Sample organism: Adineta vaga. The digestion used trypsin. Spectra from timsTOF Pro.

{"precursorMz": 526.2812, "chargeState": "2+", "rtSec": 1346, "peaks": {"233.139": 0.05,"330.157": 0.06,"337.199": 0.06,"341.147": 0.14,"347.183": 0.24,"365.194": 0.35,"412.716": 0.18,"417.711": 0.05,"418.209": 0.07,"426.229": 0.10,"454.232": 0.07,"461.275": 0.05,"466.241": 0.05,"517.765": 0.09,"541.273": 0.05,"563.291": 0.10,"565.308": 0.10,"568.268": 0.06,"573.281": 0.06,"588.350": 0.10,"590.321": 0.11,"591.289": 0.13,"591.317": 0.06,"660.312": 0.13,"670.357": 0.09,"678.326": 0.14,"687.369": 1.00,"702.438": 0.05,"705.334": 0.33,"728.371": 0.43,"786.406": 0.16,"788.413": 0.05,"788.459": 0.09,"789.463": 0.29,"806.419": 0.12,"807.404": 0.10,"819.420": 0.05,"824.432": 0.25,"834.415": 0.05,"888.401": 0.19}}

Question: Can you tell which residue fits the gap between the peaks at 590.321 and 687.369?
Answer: Subtraction gives 97.048, which matches the residue mass of proline (P) (97.053).

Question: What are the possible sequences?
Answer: NIHPENISK (prob. 99%)

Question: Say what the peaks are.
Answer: 687.369 is y6, 365.194 is b3, 705.334 is b6, 824.432 is y7, 347.183 is b3-18, 412.716 is y7(2+), 341.147 is int(PEN), 591.289 is b5, 806.419 is y7-18, 590.321 is y5, 807.404 is y7-17, 563.291 is a5, 517.765 is prec-17(2+), 454.232 is int(PENI), 573.281 is b5-18, 337.199 is a3, 461.275 is y4

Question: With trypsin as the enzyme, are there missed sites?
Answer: There are none.

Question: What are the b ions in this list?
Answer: b3, b5 and b6.